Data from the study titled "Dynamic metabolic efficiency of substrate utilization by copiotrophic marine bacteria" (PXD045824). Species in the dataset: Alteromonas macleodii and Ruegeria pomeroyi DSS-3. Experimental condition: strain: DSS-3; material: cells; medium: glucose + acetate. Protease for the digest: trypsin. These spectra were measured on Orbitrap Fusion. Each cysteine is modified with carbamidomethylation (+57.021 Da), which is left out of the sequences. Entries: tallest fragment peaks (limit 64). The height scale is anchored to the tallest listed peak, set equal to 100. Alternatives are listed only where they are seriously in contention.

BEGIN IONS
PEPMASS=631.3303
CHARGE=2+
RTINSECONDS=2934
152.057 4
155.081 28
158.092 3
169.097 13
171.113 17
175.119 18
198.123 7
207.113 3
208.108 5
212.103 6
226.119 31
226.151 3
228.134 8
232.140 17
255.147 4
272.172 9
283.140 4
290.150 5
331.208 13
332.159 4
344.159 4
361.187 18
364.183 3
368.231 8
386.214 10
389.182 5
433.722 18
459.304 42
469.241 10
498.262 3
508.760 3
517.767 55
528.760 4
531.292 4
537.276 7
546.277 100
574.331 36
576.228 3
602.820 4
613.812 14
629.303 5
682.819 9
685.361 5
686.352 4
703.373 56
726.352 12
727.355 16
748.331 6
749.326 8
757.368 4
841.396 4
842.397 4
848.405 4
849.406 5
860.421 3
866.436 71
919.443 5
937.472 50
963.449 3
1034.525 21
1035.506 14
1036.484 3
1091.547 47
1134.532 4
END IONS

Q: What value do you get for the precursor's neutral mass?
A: 1260.646 Da, obtained as 2 × (m/z − 1.00728).

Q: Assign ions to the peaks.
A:
- 175.119: y1 +R
- 232.140: y2 +G
- 331.208: y3 +V
- 459.304: y4 +K
- 574.331: y5 +D
- 703.373: y6 +E
- 866.436: y7 +Y
- 433.722: y7^2
- 937.472: y8 +A
- 469.241: y8^2
- 1034.525: y9 +P
- 517.767: y9^2
- 1091.547: y10 +G
- 546.277: y10^2
- 602.820: y11^2 +I
- 171.113: b2 +GI
- 228.134: b3 +G
- 158.092: y1-NH3
- 685.361: y6-H2O
- 686.352: y6-NH3
- 849.406: y7-NH3
- 508.760: y9-H2O^2
- 537.276: y10-H2O^2
- 155.081: int GP
- 169.097: int PA
- 226.119: int GPA
- 332.159: int PAY
- 389.182: int GPAY
- 576.228: int PAYED

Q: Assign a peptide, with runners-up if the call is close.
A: GIGPAYEDKVGR, 0.99

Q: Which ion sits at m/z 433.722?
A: Peak at m/z 433.722, assigned y7^2: the last 7 residues (YEDKVGR), charge 2+.

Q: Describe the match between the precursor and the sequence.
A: The calculated m/z is 631.3304, so the error is -0.2 ppm.